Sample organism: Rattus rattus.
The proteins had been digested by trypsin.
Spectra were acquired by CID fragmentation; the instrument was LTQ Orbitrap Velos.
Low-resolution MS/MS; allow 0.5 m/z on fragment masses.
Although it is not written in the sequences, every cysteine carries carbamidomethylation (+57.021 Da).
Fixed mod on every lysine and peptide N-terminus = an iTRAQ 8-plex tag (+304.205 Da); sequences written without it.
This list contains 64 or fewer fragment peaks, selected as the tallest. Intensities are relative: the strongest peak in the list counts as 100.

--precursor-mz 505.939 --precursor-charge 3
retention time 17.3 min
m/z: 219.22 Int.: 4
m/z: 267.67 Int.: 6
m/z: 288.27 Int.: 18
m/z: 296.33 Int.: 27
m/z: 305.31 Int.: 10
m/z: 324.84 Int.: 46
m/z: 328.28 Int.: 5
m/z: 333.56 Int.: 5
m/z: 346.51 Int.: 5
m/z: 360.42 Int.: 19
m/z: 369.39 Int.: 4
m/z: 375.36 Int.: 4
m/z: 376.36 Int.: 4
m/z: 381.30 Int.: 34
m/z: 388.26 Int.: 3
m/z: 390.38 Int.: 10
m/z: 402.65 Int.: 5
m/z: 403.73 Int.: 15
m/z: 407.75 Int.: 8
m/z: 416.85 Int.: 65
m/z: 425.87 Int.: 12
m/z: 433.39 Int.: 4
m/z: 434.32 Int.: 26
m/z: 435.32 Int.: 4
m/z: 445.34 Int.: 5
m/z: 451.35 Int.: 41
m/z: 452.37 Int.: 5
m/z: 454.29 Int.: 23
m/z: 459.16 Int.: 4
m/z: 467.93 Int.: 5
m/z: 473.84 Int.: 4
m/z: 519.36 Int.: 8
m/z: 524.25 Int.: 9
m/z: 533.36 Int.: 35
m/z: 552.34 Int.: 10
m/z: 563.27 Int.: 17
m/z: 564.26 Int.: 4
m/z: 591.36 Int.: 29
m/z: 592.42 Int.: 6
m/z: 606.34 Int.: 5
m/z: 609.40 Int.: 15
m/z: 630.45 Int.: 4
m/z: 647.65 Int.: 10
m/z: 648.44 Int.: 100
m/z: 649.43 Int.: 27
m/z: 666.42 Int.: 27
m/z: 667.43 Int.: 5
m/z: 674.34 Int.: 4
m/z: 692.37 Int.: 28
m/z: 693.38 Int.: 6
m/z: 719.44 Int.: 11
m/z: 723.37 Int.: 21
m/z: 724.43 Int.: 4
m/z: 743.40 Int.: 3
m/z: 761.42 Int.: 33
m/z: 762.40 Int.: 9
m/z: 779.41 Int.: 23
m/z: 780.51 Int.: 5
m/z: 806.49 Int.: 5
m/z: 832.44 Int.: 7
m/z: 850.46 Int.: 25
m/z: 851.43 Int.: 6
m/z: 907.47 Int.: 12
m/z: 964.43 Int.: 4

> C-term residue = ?
The residue is lysine (K).

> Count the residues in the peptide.
9 residues long.

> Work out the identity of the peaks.
451.35 [y(1) +K]; 552.34 [y(2) +T]; 609.40 [y(3) +G]; 305.31 [y(3)++]; 666.42 [y(4) +G]; 369.39 [y(5)++ +A]; 434.32 [b(1) +E]; 563.27 [b(2) +E]; 692.37 [b(3) +E]; 779.41 [b(4) +S]; 390.38 [b(4)++]; 850.46 [b(5) +A]; 425.87 [b(5)++]; 907.47 [b(6) +G]; 454.29 [b(6)++]; 964.43 [b(7) +G]; 533.36 [b(8)++ +T]; 433.39 [y(1)-H2O]; 591.36 [y(3)-H2O]; 324.84 [y(4)-H2O++]; 719.44 [y(5)-H2O]; 360.42 [y(5)-H2O++]; 806.49 [y(6)-H2O]; 403.73 [y(6)-H2O++]; 674.34 [b(3)-H2O]; 761.42 [b(4)-H2O]; 381.30 [b(4)-H2O++]; 832.44 [b(5)-H2O]; 416.85 [b(5)-H2O++]; 445.34 [b(6)-H2O++]; 473.84 [b(7)-H2O++]; 524.25 [b(8)-H2O++]; 435.32 [b(1) iso1]; 452.37 [y(1) iso1]; 564.26 [b(2) iso1]; 667.43 [y(4) iso1]; 693.38 [b(3) iso1]; 762.40 [b(4)-H2O iso1]; 780.51 [b(4) iso1]; 851.43 [b(5) iso1]

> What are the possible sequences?
EEESAGGTK, probability 99%

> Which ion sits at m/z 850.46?
m/z 850.46 is identified as b(5), representing the first 5 residues (EEESA), charge 1+.

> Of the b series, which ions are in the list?
b1, b2, b3, b4, b5, b6, b7 and b8.

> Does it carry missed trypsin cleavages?
None present.

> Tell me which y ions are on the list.
y1, y2, y3, y4 and y5.